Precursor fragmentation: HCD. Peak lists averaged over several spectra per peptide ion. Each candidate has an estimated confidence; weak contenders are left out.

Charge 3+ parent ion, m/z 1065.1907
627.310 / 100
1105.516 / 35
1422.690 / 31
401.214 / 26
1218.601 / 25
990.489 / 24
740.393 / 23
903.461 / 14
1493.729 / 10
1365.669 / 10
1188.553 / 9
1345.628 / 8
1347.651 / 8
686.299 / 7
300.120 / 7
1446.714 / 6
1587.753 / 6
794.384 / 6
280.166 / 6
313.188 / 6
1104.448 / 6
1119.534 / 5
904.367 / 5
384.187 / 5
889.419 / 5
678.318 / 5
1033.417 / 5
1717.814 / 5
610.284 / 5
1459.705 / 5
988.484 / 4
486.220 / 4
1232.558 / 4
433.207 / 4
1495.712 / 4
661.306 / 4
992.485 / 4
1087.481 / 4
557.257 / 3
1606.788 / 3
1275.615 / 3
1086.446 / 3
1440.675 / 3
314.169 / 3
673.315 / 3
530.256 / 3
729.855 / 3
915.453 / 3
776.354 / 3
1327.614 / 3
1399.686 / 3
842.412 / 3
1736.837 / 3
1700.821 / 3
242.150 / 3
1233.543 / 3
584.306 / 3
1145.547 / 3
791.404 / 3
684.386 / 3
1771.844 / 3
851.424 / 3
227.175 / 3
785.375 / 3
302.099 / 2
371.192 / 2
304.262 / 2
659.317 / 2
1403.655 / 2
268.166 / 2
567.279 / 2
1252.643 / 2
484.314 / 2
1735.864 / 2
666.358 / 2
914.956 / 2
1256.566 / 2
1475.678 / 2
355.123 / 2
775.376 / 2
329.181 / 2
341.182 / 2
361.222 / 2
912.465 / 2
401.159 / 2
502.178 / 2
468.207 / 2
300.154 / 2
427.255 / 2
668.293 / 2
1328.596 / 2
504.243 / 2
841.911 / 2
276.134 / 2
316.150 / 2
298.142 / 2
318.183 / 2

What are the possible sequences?
ALEGDAEW[Dioxidation]EAKILELAGFLDSYIPEPER (confident)

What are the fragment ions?
627.31 y5 | 1105.52 y9 | 1422.69 y12 | 401.21 y3 | 1218.60 y10 | 990.49 y8 | 740.39 y6 | 903.46 y7 | 1493.73 y13 | 1365.67 y11 | 1345.63 b12 | 1347.65 y11-H2O | 686.30 b7 | 1587.75 b14 | 794.38 b14^2 | 1104.45 b10 | 904.37 b8 | 384.19 y3-NH3 | 1033.42 b9 | 610.28 y5-NH3 | 988.48 b18^2 | 486.22 b5 | 433.21 int(GFLD) | 557.26 b6 | 1275.62 b23-NH3^2 | 1086.45 b10-H2O | 314.17 b3 | 673.32 b12^2 | 530.26 y4 | 729.86 b13^2 | 915.45 b17^2+i | 1327.61 b12-H2O | 842.41 b15-NH3^2 | 242.15 int(LAG) | 227.18 int(IL) | 785.38 b14-H2O^2 | 302.10 int(EGD) | 371.19 b4 | 484.31 int(KILE) | 1735.86 y15 | 914.96 b17^2 | 329.18 int(EAK) | 468.21 b5-H2O | 300.15 int(LEG) | 427.26 int(LELA) | 668.29 b7-H2O | 1328.60 b12-NH3 | 841.91 b15-H2O^2 | 276.13 int(AGF) | 316.15 int(LDS) | 298.14 int(LDS-H2O) | 318.18 int(GFL)

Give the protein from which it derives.
Elongation factor Tu 2 (tufB, P0CE48), residues 178 to 205 (shared; other genes: 1).

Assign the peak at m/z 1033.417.
That peak, m/z 1033.417, is b9: the first 9 residues (ALEGDAEWE), charge 1+.